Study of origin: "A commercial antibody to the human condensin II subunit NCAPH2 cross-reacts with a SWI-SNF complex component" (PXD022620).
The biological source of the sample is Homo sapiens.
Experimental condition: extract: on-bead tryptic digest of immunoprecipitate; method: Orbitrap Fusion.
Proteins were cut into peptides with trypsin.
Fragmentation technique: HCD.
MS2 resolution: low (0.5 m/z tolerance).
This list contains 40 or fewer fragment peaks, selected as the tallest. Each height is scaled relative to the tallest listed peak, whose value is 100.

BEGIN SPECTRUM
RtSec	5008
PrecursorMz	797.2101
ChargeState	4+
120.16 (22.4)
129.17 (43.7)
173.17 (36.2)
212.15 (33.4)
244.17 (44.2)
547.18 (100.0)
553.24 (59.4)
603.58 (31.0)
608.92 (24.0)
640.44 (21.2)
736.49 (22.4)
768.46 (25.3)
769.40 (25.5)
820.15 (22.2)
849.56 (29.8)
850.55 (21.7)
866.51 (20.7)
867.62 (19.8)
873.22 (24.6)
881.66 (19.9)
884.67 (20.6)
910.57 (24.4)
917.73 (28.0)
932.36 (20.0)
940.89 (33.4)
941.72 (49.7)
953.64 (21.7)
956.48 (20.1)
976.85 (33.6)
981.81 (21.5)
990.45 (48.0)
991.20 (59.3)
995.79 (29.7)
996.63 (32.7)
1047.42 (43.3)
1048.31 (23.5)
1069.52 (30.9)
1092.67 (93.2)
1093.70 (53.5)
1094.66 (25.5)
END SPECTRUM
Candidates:
- NDEELNKLLGKVTIAQGGVLPN(deam)IQAVLLPK, 0.55
- NDEELNKLLGKVTIAQ(deam)GGVLPNIQAVLLPK, 0.25
- NDEELNKLLGKVTIAQGGVLPNIQ(deam)AVLLPK, 0.05
Observed mass: 3184.811 Da
Fragment assignments (first sequence): y2 +PK = 244.17, y6 = 640.44, y7 +Q = 768.46, y8 +I = 881.66, y9 +N(deam) = 996.63, y10 +P = 1093.70, y17++ = 866.51, b8 = 956.48, b9 +L = 1069.52, b15++ = 820.15, b17+++ +QG = 608.92, b18++ +G = 940.89, b19++ +V = 990.45, b20++ +L = 1047.42, b22+++ +PN(deam) = 769.40, b24+++ +IQ = 849.56, b25+++ +A = 873.22, y1-H2O = 129.17, b28+++ or b19-H2O++ = 981.81, y10 isotope = 1094.66